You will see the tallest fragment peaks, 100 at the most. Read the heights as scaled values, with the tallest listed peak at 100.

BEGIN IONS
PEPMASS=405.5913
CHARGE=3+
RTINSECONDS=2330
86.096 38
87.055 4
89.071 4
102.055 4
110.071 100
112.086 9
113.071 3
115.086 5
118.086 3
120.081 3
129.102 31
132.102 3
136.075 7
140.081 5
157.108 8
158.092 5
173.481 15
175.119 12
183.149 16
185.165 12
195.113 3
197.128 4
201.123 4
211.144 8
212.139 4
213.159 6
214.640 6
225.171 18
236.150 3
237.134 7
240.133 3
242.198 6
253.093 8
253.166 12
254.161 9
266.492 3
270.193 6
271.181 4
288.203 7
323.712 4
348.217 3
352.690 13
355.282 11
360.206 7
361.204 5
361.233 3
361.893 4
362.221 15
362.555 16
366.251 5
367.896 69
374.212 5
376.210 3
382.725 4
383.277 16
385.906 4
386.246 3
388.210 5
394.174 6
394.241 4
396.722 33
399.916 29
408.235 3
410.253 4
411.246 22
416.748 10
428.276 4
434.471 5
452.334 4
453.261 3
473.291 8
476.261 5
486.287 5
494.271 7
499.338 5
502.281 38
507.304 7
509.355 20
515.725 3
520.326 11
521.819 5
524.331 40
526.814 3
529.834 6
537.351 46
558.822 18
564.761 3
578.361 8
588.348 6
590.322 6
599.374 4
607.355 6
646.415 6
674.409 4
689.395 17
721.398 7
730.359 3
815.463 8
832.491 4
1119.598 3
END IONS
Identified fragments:
  110.071 immonium H
  537.351 b5
  524.331 y4-NH3
  86.096 immonium L/I
  399.916 p-NH3+++
  509.355 a5
  383.277 b3
  253.166 b2-NH3
  355.282 a3
  520.326 b5-NH3
  416.748 y7++
  112.086 immonium R-NH3
  815.463 y7-NH3
  473.291 y8++
  288.203 y2
  270.193 b2
  646.415 a6
  529.834 y9++
  242.198 a2
  366.251 b3-NH3
  832.491 y7
  674.409 b6
  271.181 y4++
  132.102 y1
  408.235 y7-NH3++
Top candidate: RLLPGHPRRL
Confidence: firm
Modifications: none
Elemental formula: C54H95N21O11
Cleavages seen: 7 of 9
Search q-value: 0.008
Protein's organism: Homo sapiens
Neutral mass: 1213.752 Da

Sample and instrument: The sample was taken from Homo sapiens. The sample: run type: fraction series; strain: SK-N-MC expressing HLA-A*02:01; material: cells; health: Ewing sarcoma; treatment: interferon gamma; dose: 100 IU/mL; time: 24 h; extract: HLA class I peptides (bb7.2 immunoprecipitation); fraction: 6. Enzyme field: none; sample not digested. The instrument in this experiment was Orbitrap Fusion; ions were fragmented by HCD.